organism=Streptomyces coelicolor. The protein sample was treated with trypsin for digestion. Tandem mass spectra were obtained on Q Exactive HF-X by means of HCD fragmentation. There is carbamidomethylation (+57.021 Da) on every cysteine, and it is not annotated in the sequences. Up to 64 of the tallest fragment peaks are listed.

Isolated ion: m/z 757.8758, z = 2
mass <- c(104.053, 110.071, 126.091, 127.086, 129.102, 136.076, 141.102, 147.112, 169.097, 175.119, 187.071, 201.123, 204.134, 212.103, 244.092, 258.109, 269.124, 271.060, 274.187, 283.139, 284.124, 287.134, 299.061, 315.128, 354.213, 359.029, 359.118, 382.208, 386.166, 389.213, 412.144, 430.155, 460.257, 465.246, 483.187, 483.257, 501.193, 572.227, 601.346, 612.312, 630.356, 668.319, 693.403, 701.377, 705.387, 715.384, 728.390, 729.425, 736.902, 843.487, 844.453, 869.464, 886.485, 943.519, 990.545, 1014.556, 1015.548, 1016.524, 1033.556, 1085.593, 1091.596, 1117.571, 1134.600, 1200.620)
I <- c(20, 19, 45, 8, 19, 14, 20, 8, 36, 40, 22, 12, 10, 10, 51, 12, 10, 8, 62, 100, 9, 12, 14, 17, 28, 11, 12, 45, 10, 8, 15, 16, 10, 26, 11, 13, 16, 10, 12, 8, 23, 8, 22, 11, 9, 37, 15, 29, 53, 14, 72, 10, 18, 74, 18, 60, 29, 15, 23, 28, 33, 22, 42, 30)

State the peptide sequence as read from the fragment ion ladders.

Neutral precursor mass: 1513.737 Da, from m/z 757.8758 at charge 2+.

y ladder, starting at 19.018 for water plus a proton, read from the C-terminus:
y1 175.119: +156.101 = R
y2 274.187: +99.068 = V
y3 389.213: +115.026 = D
y5 630.356: +241.143 = possibly L/I + Q (order not shown)
y6 729.425: +99.069 = V
y7 844.453: +115.028 = D
y8 943.519: +99.066 = V
y9 1014.556: +71.037 = A
y10 1085.593: +71.037 = A
y11 1200.620: +115.027 = D
End of the y ladder to MH+: 314.12 = possibly Q + W (order not shown)

b ladder, read from the N-terminal end, beginning with a proton (1.007):
b(n) 187.071: +186.064 = possibly W, or A + D, or E + G (order not shown)
b(n) 244.092: +57.021 = G
b(n) 315.128: +71.036 = A
b(n) 430.155: +115.027 = D
b(n) 501.193: +71.038 = A
b(n) 572.227: +71.034 = A

Reading, N- to C-terminus: (186.064 Da)GADAAVDV(241.143 Da)DVR (unresolved stretches are given as masses).

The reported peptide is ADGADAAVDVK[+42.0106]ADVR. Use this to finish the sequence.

- AD: calculated 186.064, observed 186.064
- K[+42.0106]A: calculated 241.143, observed 241.143
The peptide's calculated mass is 1513.737 Da.

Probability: 0.99
Peak identities: 126.091 imm(K(ac)-NH3), 175.119 y(1)+, 187.071 b(2)+, 244.092 b(3)+, 258.109 internal ADA, 274.187 y(2)+, 287.134 a(4)+, 315.128 b(4)+, 359.118 internal DGAD, 389.213 y(3)+, 412.144 b(5)-H2O+, 430.155 b(5)+, 483.187 b(6)-H2O+, 501.193 b(6)+, 572.227 b(7)+, 630.356 y(5)+, 729.425 y(6)+, 844.453 y(7)+, 943.519 y(8)+, 1014.556 y(9)+, 1085.593 y(10)+, 1200.620 y(11)+